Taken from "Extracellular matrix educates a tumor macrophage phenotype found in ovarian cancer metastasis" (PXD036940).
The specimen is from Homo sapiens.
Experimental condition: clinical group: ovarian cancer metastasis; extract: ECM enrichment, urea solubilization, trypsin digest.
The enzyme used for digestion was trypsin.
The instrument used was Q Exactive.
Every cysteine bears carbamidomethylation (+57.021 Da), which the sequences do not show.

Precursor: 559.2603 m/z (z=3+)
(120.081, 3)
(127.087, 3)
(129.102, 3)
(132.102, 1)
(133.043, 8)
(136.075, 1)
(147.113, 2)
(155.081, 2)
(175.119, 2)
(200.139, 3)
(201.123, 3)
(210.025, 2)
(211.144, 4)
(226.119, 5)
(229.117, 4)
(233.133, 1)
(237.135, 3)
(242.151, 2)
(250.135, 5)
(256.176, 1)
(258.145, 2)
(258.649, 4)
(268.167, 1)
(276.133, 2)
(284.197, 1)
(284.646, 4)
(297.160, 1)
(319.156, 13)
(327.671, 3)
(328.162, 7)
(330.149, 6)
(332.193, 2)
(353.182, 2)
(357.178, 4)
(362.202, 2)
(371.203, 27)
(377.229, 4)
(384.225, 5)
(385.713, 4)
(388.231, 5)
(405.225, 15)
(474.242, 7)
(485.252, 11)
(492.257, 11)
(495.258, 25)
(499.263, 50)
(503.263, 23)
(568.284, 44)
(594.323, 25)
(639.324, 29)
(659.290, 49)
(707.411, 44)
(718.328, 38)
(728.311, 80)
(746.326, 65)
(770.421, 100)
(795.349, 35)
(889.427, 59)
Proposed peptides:
1. RVDQCSCPAVHSFI | 99%
Theoretical neutral mass: 1674.7606 Da
Share of listed intensity explained: 61%
Bonds covered: 8 of 13
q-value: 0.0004
Protein: Somatomedin-B and thrombospondin type-1 domain-containing protein (SBSPON, Q8IVN8)
Termini: one end was not made by the enzyme
Residues the ladder does not order: R1-V2, P8-V10, H11-F13
Labelled peaks:
770.42 → y_7
728.31 → b_6-H2O
746.33 → b_6
499.26 → b_4
659.29 → b_5
718.33 → a_6
639.32 → int PAVHSF
371.20 → b_3
503.26 → y_4
405.23 → int PAVH
485.25 → y_4-H2O
492.26 → int PAVHS
133.04 → Imm-C(cam)
330.15 → b_5++
250.14 → b_4++
385.71 → y_7++
237.14 → int VH
120.08 → b_2-NH3++
132.10 → y_1
256.18 → b_2
268.17 → int PAV